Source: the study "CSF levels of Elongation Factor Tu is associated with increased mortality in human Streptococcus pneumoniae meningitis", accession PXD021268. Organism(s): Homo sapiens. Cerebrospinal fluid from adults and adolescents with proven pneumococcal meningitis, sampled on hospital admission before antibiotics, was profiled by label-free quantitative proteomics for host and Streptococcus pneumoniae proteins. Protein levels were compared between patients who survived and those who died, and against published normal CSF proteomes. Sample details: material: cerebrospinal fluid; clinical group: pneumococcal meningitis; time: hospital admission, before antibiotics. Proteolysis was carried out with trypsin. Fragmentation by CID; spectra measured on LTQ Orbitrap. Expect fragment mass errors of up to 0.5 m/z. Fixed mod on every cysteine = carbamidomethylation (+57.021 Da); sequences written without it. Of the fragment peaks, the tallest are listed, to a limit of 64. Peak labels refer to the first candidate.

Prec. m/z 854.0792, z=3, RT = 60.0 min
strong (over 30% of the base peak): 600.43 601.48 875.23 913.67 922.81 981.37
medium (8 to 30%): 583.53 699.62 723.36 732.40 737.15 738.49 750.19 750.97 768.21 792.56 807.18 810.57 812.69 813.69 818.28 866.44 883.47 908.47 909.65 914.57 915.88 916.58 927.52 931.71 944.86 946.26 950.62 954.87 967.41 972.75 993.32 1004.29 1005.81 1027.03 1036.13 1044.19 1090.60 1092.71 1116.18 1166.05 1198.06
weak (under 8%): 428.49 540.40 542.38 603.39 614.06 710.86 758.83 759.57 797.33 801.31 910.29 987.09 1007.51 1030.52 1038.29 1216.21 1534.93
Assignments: 699.62 (y7); 812.69 (y8 +L); 913.67 (y9 +T); 603.39 (b10++); 1534.93 (b13 +VDD); 768.21 (b13++); 875.23 (b15++ +IT); 931.71 (b16++ +L); 428.49 (y4-H2O); 922.81 (b16-H2O++); 600.43 (b5 or y6); 981.37 (y18++ or b17++); 914.57 (y9 iso1)
Candidate: TEFLSNYLTNVDDITLVPGTLGR with a sodium ion in place of a proton (+21.982 Da) (unlocalised)
ID confidence: 40%